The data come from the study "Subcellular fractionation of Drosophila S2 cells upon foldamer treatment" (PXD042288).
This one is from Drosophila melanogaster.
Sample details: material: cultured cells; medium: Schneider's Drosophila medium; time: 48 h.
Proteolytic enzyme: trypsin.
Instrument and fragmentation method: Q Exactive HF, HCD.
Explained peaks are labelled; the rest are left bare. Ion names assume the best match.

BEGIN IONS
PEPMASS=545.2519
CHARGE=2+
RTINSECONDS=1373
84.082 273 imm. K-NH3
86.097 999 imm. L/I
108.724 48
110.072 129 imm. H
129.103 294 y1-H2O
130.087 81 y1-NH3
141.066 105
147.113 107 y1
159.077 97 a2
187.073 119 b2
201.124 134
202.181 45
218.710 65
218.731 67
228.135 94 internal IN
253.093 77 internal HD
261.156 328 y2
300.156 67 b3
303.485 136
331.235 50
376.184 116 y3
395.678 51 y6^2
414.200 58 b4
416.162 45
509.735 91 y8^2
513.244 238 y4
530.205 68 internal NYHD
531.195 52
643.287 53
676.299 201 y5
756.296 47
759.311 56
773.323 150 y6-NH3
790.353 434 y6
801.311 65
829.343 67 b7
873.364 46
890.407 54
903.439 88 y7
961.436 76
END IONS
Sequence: ADINYHDNK
Assignment confidence: 99%
Mods: none
Calculated mass: 1088.4887 Da
Error: +0.5 ppm
Cleavages seen: 8 of 8